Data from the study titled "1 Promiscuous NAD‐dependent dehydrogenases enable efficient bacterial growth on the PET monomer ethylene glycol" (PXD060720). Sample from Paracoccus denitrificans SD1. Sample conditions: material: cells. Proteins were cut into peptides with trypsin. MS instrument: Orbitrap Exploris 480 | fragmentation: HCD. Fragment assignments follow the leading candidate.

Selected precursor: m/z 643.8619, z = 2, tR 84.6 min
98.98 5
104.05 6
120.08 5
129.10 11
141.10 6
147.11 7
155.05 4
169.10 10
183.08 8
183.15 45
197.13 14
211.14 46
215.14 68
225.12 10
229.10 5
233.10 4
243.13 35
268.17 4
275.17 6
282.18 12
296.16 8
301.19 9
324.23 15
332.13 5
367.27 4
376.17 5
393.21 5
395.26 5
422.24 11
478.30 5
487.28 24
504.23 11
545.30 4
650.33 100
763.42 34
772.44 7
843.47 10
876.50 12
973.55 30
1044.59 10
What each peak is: 104.05: imm M | 120.08: imm F | 129.10: y1-H2O | 141.10: AP-CO internal | 147.11: y1 | 169.10: AP internal | 183.15: PI-CO internal | 211.14: PI internal | 215.14: a2 | 225.12: b2-H2O | 229.10: PM internal | 243.13: b2 | 275.17: y2 | 282.18: IAP internal | 296.16: b3-H2O | 324.23: PII internal | 376.17: PMF internal | 393.21: b4-H2O | 395.26: IAPI internal | 422.24: y3 | 487.28: y8 2+ | 504.23: PMFQ internal | 650.33: y5 | 763.42: y6 | 876.50: y7 | 973.55: y8 | 1044.59: y9
Match: EIAPIIPMFQK [confident]
Elemental formula: C61H99N13O15S; Precursor error: -0.9 ppm; Matched intensity: 86%; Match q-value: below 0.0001; Protein match: Extracellular solute-binding protein, family 5 (Pden_1248, A1B1F9); Location: 497-507; Organism: Paracoccus denitrificans; Order not shown by the fragments: E1-I2, P7-M8